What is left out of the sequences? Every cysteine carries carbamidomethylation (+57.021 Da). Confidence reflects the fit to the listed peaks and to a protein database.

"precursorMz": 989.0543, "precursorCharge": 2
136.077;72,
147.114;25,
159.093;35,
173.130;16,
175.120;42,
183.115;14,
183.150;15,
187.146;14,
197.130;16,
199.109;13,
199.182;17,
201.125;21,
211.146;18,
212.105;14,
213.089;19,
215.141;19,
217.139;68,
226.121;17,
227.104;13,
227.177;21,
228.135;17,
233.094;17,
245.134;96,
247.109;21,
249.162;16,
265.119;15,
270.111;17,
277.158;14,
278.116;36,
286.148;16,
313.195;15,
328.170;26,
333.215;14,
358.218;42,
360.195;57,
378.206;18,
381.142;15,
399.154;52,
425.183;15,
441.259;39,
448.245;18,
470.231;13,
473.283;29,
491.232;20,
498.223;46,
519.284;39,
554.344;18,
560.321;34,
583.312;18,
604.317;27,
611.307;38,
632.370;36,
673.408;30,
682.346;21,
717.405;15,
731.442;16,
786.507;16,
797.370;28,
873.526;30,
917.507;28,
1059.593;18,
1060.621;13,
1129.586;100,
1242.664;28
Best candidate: MLIYTILPDGEVIADSVK
Posterior probability: 99%
Modified residues: none
Molecular formula: C90H149N19O28S
Matched intensity: 49%
Identified fragments:
136.08  imm(Y)
147.11  y1
217.14  a2
245.13  b2
270.11  internal PDG
333.22  y3
358.22  b3
360.20  internal IYT-18
378.21  internal IYT
399.15  internal PDGE
448.25  y4
498.22  internal PDGEV
519.28  y5
604.32  b5-18
611.31  internal PDGEVI
632.37  y6
717.41  b6-18
731.44  y7
917.51  y9
1129.59  y11
1242.66  y12

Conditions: The study's record names Rattus norvegicus and Cavia porcellus. Sample details: run type: fraction series; material: cochlea (whole tissue); health: healthy; extract: SDS-PAGE in-gel trypsin digest; fraction: gel slice 2. Digestion was done with trypsin. Spectra from Q Exactive, fragmentation method HCD.